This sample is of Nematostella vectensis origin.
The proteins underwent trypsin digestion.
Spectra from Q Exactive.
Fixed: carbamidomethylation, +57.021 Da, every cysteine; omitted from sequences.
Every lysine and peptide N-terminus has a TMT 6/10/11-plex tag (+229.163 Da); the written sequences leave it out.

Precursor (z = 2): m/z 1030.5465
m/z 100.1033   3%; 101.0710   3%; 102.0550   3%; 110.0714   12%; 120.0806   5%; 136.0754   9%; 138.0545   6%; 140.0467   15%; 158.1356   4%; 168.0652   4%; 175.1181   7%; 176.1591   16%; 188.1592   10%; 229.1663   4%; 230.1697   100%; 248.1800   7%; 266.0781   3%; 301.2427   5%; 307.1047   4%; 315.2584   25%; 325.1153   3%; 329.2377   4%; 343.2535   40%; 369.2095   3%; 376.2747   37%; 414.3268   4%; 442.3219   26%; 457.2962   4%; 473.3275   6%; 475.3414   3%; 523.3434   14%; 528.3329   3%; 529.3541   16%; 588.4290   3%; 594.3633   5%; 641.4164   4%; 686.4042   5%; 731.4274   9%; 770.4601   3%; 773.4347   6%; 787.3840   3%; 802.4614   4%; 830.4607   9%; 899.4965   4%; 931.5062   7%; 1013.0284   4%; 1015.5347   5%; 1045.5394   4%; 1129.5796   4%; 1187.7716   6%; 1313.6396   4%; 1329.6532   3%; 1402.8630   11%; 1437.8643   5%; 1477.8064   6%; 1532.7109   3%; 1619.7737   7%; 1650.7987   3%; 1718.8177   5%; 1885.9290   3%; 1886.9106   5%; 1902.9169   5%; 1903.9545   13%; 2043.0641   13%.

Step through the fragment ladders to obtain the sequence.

Taking the precursor at m/z 1030.5465 with its charge of 2+, we get a neutral mass of 2059.078 Da.

y ions read from the C-terminal end; the starting point is water plus a proton (19.018):
y1 376.2747: +357.2569 = K(+229.16)
y2 523.3434: +147.0687 = F
y3 686.4042: +163.0608 = Y
y4 773.4347: +87.0305 = S
y5 830.4607: +57.0260 = G
y7 1015.5347: +185.0740 = a gap, perhaps A + N, or G + Q
y8 1129.5796: +114.0449 = N
y10 1329.6532: +200.0736 = a gap, perhaps A + E
Difference between MH+ and the last y ion: 730.43 = an unread stretch

b ions in order from the N-terminus, measured from a proton (1.007):
b1 343.2535: +342.2462 = L/I with the terminal +229.16
b2 442.3219: +99.0684 = V
b3 529.3541: +87.0322 = S
b? 731.4274: +202.0733 = a gap, perhaps A + M, or D + S
b? 802.4614: +71.0340 = A
b? 931.5062: +129.0448 = E
b? 1045.5394: +114.0332 = N

These singly charged ions give only part of the sequence: LVS<202.0733>AEN<185.0740>GSYFK. L = Leu or Ile.

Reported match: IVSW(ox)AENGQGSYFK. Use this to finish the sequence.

202.0733 = W(ox) (calculated 202.074)
185.0740 = GQ (calculated 185.080)
Calculated mass 2059.078 Da; observed 2059.078 Da.

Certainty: 90%
What each peak is: 101.0710 imm Q | 102.0550 imm E | 120.0806 imm F | 136.0754 imm Y | 230.1697 intact tag | 315.2584 a1 | 343.2535 b1 | 376.2747 y1 | 414.3268 a2 | 442.3219 b2 | 523.3434 y2 | 529.3541 b3 | 686.4042 y3 | 731.4274 b4 | 773.4347 y4 | 802.4614 b5 | 830.4607 y5 | 931.5062 b6 | 1015.5347 y7 | 1045.5394 b7 | 1129.5796 y8 | 1329.6532 y10